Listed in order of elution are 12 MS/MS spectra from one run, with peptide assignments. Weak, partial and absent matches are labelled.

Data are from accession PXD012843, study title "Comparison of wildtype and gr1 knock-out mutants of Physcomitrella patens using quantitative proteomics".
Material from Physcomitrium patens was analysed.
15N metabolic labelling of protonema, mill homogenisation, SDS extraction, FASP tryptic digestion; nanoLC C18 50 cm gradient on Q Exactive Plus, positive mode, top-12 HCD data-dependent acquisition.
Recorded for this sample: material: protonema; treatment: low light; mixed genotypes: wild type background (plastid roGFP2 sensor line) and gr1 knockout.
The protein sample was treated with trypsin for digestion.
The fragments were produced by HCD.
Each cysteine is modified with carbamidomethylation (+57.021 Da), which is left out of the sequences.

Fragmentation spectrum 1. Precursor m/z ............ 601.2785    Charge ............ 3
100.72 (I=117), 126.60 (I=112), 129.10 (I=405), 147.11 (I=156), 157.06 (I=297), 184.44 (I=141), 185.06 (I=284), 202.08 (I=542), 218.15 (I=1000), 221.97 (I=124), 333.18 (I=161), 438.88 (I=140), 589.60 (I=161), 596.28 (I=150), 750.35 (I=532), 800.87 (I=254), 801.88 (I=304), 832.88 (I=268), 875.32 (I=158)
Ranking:
#1 SNTGDEEKDHIKDDAK (prob. 0.90)
Precursor mass error: +0.6 ppm
Matched intensity: 63%
Bonds covered: 5 of 15
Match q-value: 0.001
From protein: Uncharacterized protein (LOC112296090, A0A2K1IYQ9)
Identified fragments: 147.11 = y1 +K | 218.15 = y2 +A | 333.18 = y3 +D | 750.35 = y13^2 | 800.87 = y14^2 +T | 202.08 = b2 +SN | 129.10 = y1-18 | 185.06 = b2-17

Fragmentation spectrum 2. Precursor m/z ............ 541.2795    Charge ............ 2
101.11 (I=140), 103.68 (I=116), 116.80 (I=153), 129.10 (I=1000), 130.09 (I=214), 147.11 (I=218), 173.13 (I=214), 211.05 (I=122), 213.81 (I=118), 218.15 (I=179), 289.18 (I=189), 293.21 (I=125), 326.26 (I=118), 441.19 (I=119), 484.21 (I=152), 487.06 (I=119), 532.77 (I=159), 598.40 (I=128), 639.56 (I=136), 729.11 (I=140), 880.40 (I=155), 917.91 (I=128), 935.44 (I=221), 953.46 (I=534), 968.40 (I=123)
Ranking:
#1 KSEETFAAAK (prob. 0.90)
Precursor mass error: -0.6 ppm
Matched intensity: 57%
Bonds covered: 4 of 9
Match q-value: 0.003
From protein: glutamate-1-semialdehyde 2,1-aminomutase (LOC112278364, A0A2K1IAM0)
Identified fragments: 147.11 = y1 +K | 218.15 = y2 +A | 289.18 = y3 +A | 953.46 = y9 | 935.44 = b9 | 129.10 = y1-18 | 130.09 = y1-17 | 101.11 = a1 | 532.77 = p-17^2

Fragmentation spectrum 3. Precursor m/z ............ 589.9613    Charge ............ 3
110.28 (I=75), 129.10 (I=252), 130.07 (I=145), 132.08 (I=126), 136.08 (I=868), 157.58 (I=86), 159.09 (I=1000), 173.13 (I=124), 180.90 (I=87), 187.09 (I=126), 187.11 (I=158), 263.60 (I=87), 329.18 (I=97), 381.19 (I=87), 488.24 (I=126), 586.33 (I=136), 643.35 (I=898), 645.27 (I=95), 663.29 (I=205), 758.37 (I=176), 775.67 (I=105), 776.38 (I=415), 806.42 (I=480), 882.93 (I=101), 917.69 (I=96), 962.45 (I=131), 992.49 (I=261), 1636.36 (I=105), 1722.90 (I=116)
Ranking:
#1 KASSSDSIWYGADRPK (prob. 0.90)
Precursor mass error: +1.9 ppm
Matched intensity: 75%
Bonds covered: 5 of 15
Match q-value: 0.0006
From protein: Chlorophyll a-b binding protein, chloroplastic (LOC112290542, A9S6S7)
Identified fragments: 586.33 = y5 | 643.35 = y6 +G | 806.42 = y7 +Y | 992.49 = y8 +W | 663.29 = b7 | 776.38 = b8 +I | 962.45 = b9 +W | 129.10 = y1-18 | 488.24 = y8-17^2 | 645.27 = b7-18 | 758.37 = b8-18 | 136.08 = immonium Y | 159.09 = immonium W

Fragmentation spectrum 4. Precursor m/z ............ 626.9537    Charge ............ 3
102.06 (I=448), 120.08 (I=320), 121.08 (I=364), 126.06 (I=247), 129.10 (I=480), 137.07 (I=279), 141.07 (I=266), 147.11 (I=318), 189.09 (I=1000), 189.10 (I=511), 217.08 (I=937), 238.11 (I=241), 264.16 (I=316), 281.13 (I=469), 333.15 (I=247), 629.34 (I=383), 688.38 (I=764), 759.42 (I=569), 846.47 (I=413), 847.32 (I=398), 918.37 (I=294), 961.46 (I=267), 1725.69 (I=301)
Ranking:
#1 SEEKDEEADSAADLLEK (prob. 0.90)
Precursor mass error: +0.8 ppm
Matched intensity: 57%
Bonds covered: 7 of 16
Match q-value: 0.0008
From protein: RanBD1 domain-containing protein (LOC112280360, A0A2K1KUM8)
Identified fragments: 147.11 = y1 +K | 688.38 = y6 | 759.42 = y7 +A | 846.47 = y8 +S | 217.08 = b2 +SE | 847.32 = b7 | 918.37 = b8 +A | 129.10 = y1-18 | 189.09 = a2 | 102.06 = immonium E

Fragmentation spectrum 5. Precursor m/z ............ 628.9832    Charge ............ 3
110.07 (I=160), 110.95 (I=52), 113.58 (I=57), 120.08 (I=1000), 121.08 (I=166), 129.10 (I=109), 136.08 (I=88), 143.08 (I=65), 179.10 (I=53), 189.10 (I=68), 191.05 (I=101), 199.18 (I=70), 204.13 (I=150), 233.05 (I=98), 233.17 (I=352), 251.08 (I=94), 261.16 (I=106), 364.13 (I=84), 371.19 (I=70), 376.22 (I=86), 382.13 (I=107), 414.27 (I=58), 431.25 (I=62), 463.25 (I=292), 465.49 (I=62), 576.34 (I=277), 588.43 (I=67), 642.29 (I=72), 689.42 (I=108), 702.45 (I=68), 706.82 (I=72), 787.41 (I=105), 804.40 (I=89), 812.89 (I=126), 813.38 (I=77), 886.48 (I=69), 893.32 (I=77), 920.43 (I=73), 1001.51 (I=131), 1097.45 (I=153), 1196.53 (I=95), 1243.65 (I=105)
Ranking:
#1 FLEDHPGGDEVLLSATGK (prob. 0.90)
Precursor mass error: +0.7 ppm
Matched intensity: 61%
Bonds covered: 8 of 17
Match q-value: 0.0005
Identified fragments: 204.13 = y2 +GK | 376.22 = y4 +AT | 463.25 = y5 +S | 576.34 = y6 +L | 689.42 = y7 +L | 1243.65 = y13 | 812.89 = y16^2 +EDH | 261.16 = b2 +FL | 642.29 = b5 +EDH | 1097.45 = b10 | 1196.53 = b11 +V | 129.10 = y1-18 | 233.17 = a2 | 382.13 = EDH internal | 110.07 = immonium H | 120.08 = immonium F
Probably mixed in: AAIDVVCNPLGK [z=2] - 143.08 = b2 | 371.19 = b4 | 414.27 = y4 | 787.41 = y7 | 886.48 = y8 | 1001.51 = y9

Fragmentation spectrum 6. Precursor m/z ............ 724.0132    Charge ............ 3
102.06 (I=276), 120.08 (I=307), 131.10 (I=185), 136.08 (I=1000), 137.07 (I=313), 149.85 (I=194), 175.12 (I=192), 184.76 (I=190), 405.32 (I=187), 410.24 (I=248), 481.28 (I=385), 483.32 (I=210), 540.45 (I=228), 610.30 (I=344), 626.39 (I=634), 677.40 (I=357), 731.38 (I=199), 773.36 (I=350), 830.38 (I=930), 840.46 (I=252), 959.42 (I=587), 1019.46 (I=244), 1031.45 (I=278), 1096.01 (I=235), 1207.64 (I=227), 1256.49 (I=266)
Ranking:
#1 APAAVAPVYGGGEAEGYSNFSR (prob. 0.90)
Precursor mass error: +2.3 ppm
Matched intensity: 59%
Bonds covered: 9 of 21
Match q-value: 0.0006
From protein: CCHC-type domain-containing protein (LOC112278274, A0A7I4D283)
Identified fragments: 175.12 = y1 +R | 610.30 = y5 | 773.36 = y6 +Y | 830.38 = y7 +G | 959.42 = y8 +E | 410.24 = b5 | 481.28 = b6 +A | 677.40 = b8 +PV | 840.46 = b9 +Y | 102.06 = immonium E | 120.08 = immonium F | 136.08 = immonium Y

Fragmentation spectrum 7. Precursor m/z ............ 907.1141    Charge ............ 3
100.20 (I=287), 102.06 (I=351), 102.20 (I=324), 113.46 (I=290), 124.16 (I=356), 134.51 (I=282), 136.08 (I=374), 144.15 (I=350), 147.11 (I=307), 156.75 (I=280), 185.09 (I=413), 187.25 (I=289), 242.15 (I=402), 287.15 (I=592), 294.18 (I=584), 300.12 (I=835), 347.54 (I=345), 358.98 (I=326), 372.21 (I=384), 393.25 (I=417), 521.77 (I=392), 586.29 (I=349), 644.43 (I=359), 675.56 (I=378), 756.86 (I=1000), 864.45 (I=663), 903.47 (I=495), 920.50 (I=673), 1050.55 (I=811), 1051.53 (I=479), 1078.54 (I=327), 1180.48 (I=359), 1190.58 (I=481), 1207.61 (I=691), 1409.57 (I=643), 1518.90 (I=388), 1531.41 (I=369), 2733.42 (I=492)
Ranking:
#1 QLISHQNVGTEPSDYSVEQDVVFK (prob. 0.90)
Precursor mass error: +2.5 ppm
Matched intensity: 50%
Bonds covered: 8 of 23
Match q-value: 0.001
From protein: H(+)-transporting two-sector ATPase (atp8, Q1XGD0)
Identified fragments: 147.11 = y1 +K | 294.18 = y2 +F | 393.25 = y3 +V | 864.45 = y7 | 1050.55 = y9 +SV | 756.86 = y13^2 | 242.15 = b2 +QL | 920.50 = b8 | 1207.61 = b11 +GTE | 903.47 = b8-17 | 1190.58 = b11-17 | 185.09 = PS internal | 300.12 = PSD internal | 102.06 = immonium E | 136.08 = immonium Y

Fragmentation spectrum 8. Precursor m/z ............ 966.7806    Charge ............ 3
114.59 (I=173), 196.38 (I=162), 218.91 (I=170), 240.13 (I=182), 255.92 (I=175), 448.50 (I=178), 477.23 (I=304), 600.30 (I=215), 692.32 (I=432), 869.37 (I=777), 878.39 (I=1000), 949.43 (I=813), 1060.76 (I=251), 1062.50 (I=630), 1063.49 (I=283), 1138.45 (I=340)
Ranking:
#1 SPSTEGVDDYSPSTSNLVIAGEGASDASGK (prob. 0.60)
Identified fragments: 477.23 = y5 | 692.32 = y8 +GAS | 878.39 = y10 +GE | 949.43 = y11 +A | 1062.50 = y12 +I | 1063.49 = y22^2 | 1138.45 = b11

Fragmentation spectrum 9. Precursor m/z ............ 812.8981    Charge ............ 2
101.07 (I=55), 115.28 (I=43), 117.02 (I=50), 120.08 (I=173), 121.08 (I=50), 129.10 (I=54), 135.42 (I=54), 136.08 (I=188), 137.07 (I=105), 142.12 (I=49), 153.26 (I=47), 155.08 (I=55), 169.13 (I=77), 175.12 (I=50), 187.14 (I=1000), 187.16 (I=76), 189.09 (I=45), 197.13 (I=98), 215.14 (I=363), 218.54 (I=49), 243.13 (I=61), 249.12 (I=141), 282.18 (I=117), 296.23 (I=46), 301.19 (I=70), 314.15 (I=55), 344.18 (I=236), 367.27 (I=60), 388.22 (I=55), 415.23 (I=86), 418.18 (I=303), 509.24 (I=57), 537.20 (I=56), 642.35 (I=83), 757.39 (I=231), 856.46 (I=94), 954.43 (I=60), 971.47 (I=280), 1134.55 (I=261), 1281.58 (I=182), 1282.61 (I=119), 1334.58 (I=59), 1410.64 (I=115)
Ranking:
#1 TIEFYDVDNLNGPK (prob. 0.99)
Precursor mass error: +2.2 ppm
Matched intensity: 63%
Bonds covered: 9 of 13
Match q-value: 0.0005
From protein: CpSecY (LOC112293820, A9RLI7)
Identified fragments: 301.19 = y3 +GPK | 415.23 = y4 +N | 642.35 = y6 +NL | 757.39 = y7 +D | 856.46 = y8 +V | 971.47 = y9 +D | 1134.55 = y10 +Y | 1410.64 = y12 +EF | 215.14 = b2 +TI | 344.18 = b3 +E | 129.10 = y1-18 | 197.13 = b2-18 | 187.14 = a2 | 155.08 = GP internal | 243.13 = IE internal | 120.08 = immonium F | 136.08 = immonium Y

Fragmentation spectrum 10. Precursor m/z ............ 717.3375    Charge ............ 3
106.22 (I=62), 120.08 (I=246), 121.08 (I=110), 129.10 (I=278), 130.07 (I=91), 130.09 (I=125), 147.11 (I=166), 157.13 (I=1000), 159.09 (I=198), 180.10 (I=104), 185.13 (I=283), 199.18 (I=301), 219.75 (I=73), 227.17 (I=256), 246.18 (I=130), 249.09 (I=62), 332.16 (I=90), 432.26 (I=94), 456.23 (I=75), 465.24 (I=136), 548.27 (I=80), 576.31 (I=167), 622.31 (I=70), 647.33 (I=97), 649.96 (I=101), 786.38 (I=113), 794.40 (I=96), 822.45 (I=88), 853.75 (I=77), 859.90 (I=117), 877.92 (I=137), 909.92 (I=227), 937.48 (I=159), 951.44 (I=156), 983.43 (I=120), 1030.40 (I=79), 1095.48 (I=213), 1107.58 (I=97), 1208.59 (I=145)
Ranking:
#1 ALM(ox)TM(ox)NEFDKDFVGSWVK (prob. 0.90)
Precursor mass error: +2.2 ppm
Matched intensity: 60%
Bonds covered: 8 of 17
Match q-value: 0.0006
From protein: Carbonic anhydrase (LOC112284757, A0A2K1KBP3)
Identified fragments: 147.11 = y1 +K | 246.18 = y2 +V | 432.26 = y3 +W | 576.31 = y5 +GS | 822.45 = y7 +FV | 937.48 = y8 +D | 909.92 = y15^2 | 983.43 = y16^2 +M(ox) | 185.13 = b2 +AL | 332.16 = b3 +M(ox) | 129.10 = y1-18 | 130.09 = y1-17 | 877.92 = y15-64^2 | 951.44 = y16-64^2 | 157.13 = a2 | 249.09 = M(ox)T internal | 120.08 = immonium F | 159.09 = immonium W

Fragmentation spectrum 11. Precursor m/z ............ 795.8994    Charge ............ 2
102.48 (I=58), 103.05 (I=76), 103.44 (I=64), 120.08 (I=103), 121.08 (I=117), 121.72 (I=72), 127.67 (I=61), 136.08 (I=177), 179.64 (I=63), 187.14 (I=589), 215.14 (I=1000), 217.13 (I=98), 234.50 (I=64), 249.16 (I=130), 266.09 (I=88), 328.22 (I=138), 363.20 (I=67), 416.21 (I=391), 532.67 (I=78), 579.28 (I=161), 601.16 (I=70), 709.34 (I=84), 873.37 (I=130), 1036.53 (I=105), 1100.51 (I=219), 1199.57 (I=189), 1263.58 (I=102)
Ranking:
#1 TLLYGGIFM(ox)YPGDK (prob. 0.90)
Precursor mass error: +2.7 ppm
Matched intensity: 71%
Bonds covered: 6 of 13
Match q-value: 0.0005
Identified fragments: 416.21 = y4 | 579.28 = y5 +Y | 873.37 = y7 +FM(ox) | 1100.51 = y10 +GGI | 1263.58 = y11 +Y | 215.14 = b2 +TL | 328.22 = b3 +L | 1199.57 = y11-64 | 187.14 = a2 | 120.08 = immonium F | 136.08 = immonium Y

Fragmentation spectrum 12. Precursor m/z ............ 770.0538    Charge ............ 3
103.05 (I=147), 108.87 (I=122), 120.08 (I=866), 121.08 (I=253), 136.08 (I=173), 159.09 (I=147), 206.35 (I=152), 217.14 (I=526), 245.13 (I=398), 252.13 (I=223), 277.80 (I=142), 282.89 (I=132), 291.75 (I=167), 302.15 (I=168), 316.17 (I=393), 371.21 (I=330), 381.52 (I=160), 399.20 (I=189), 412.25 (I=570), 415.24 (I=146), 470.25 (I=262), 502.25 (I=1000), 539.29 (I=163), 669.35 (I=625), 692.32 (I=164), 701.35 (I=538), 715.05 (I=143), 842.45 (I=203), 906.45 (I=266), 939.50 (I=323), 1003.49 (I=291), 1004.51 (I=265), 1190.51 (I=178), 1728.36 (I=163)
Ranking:
#1 MLAVVEYTPPGFPSM(ox)LM(ox)PPAK (prob. 0.90)
Precursor mass error: +1.8 ppm
Matched intensity: 74%
Bonds covered: 8 of 20
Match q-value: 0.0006
Identified fragments: 412.25 = y4 | 906.45 = y8 | 1003.49 = y9 +P | 502.25 = y9^2 | 701.35 = y13^2 | 245.13 = b2 +ML | 316.17 = b3 +A | 415.24 = b4 +V | 1004.51 = b9 | 842.45 = y8-64 | 939.50 = y9-64 | 470.25 = y9-64^2 | 669.35 = y13-64^2 | 217.14 = a2 | 252.13 = PPG internal | 302.15 = PGF internal | 399.20 = PPGF internal | 120.08 = immonium F | 136.08 = immonium Y